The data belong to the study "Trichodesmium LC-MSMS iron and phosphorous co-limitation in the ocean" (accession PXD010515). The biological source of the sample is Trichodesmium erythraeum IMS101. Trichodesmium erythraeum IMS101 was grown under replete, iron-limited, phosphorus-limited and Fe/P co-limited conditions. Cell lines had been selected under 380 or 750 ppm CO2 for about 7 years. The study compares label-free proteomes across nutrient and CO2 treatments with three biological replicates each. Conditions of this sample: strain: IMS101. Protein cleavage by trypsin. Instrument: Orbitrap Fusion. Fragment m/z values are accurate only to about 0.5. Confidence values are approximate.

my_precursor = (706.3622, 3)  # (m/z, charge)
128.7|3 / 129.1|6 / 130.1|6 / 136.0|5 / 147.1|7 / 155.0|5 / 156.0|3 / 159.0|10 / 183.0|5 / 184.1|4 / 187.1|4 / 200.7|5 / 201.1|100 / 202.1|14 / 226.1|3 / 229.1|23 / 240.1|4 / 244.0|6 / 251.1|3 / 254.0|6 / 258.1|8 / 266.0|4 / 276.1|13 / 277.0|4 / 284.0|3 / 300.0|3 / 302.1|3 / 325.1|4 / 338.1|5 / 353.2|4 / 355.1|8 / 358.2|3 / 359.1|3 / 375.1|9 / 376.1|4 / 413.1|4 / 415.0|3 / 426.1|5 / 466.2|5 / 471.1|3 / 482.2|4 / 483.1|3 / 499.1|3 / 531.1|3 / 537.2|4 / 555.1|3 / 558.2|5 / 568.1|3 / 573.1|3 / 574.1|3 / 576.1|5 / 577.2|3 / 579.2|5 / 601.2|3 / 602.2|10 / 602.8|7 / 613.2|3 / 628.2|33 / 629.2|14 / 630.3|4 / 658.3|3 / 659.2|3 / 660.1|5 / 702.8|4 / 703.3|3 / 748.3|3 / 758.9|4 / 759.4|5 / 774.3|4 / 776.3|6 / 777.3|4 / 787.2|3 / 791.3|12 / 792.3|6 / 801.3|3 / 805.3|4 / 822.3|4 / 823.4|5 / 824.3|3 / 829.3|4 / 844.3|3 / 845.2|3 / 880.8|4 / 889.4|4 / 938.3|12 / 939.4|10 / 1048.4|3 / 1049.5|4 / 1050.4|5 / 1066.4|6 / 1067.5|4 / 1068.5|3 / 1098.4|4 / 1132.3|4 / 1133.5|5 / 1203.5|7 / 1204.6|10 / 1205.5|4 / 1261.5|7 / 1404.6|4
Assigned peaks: 136.0 -> imm. Y, 147.1 -> y1, 159.0 -> imm. W, 201.1 -> a2, 229.1 -> b2, 276.1 -> y2, 375.1 -> y3, 415.0 -> b4, 531.1 -> y5, 601.2 -> b5, 602.2 -> y10 2+, 628.2 -> y6, 629.2 -> y6 isotope, 758.9 -> y13 2+, 791.3 -> y7, 792.3 -> y7 isotope, 801.3 -> b7, 938.3 -> y8, 1066.4 -> y9, 1067.5 -> y9 isotope, 1203.5 -> y10
Likeliest peptide: DLEGWLSLHQFYPGVVEK (99%)
Elemental formula: C100H145N23O28
Mass error: +0.9 ppm
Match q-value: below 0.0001
Protein's organism: Trichodesmium erythraeum